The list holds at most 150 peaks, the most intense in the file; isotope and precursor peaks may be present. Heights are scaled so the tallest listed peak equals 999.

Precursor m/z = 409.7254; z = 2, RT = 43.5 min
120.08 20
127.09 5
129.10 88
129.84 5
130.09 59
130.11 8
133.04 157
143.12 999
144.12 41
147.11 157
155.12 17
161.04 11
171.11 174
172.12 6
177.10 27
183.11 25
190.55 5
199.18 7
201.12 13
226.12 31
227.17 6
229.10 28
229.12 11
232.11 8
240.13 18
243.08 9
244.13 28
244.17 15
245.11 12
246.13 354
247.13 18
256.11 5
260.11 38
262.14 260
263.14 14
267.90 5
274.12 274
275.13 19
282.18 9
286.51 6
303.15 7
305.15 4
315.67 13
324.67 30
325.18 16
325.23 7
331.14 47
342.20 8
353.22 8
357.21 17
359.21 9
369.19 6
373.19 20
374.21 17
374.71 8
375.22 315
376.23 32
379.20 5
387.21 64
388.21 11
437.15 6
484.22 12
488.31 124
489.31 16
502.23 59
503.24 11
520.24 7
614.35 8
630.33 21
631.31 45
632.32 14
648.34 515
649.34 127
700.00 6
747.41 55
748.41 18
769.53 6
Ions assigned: y1-H2O (129.10), y1-NH3 (130.09), y1-H2O 13C (130.11), C(cam) immonium (133.04), a2 (143.12), a2 13C (144.12), y1 (147.11), b2 (171.11), b2 13C (172.12), internal-IL-CO (199.18), internal-LD-CO (201.12), internal-IL (227.17), internal-LD (229.12), internal-VC[+57.0215]-CO (232.11), y2-H2O (244.13), y2-NH3 (245.11), internal-C[+57.0215]I-CO (246.13), internal-C[+57.0215]I-CO 13C (247.13), internal-VC[+57.0215] (260.11), y2 (262.14), y2 13C (263.14), internal-C[+57.0215]I (274.12), internal-C[+57.0215]I 13C (275.13), a3 (303.15), y5-H2O 2+ (315.67), y5 2+ (324.67), y5 2+ 13C (325.18), b3 (331.14), internal-ILD (342.20), y3-H2O (357.21), internal-VC[+57.0215]I (373.19), y6 2+ (374.21), y6 2+ 13C (374.71), y3 (375.22), y3 13C (376.23), internal-C[+57.0215]IL (387.21), internal-C[+57.0215]IL 13C (388.21), y4 (488.31), y4 13C (489.31), internal-C[+57.0215]ILD (502.23), internal-C[+57.0215]ILD 13C (503.24), y5-H2O (630.33), y5-NH3 (631.31), y5-NH3 13C (632.32), y5 (648.34), y5 13C (649.34), y6 (747.41), y6 13C (748.41)
Interpretation: AVC[+57.0215]ILDK (99%)
Molecular formula: C35H63N9O11S
Monoisotopic mass: 817.4368 Da
Precursor error: -0.6 ppm
Explained intensity: 93%
Backbone bonds with an ion: 6 of 6
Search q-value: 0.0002
From protein: Uncharacterized protein LOC113501504 isoform X1 (LOC113501504, A0A7E5WE84)
Species: Trichoplusia ni
Stretches of unproven order: none

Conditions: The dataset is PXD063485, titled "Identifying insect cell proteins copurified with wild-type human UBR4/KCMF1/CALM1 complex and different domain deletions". The origin of the sample is Trichoplusia ni. Digestion of the proteins employed trypsin. The spectra come from Orbitrap Exploris 480, and fragmentation was by HCD.